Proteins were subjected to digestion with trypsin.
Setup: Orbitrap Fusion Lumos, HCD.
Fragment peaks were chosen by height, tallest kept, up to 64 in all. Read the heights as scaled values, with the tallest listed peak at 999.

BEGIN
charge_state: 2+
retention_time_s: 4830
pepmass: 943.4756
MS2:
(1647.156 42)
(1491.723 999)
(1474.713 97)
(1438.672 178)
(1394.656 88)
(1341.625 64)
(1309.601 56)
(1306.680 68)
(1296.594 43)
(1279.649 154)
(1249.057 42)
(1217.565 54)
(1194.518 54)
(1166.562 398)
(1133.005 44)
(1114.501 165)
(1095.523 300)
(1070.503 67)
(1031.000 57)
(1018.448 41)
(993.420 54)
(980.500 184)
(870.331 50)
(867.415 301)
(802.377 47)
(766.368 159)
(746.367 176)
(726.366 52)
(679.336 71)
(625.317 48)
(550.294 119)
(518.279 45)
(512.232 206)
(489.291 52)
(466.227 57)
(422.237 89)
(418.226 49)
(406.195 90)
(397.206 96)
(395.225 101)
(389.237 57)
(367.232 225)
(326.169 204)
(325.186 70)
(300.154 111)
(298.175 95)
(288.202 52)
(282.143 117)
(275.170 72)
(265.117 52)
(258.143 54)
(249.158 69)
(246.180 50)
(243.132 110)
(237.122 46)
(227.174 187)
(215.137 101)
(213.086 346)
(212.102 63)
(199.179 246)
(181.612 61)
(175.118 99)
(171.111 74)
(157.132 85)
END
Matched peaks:
275.170: y2+
422.237: y3+
550.294: y4+
679.336: y5+
766.368: y6+
867.415: y7+
980.500: y8+
1095.523: y9+
1166.562: y10+
1279.649: y11+
1491.723: y13+
746.367: y13++
282.143: b3+
395.225: b4+
258.143: y2-NH3+
265.117: b3-NH3+
367.232: a4+
171.111: internal VA
213.086: internal PD
215.137: internal LT
300.154: internal DIA
326.169: internal IPD
397.206: internal AIPD
512.232: internal PDIAD
625.317: internal PDIADL
First choice: [Gln->pyro-Glu]-QVAIPDIADLTSEQFQK - 0.99
Calculated monoisotopic mass: 1884.9469 Da
Matched intensity: 62%
Bond coverage: 12 of 16
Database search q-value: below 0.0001
Order taken from the database: Q1-A3, P5-D6, Q16-K17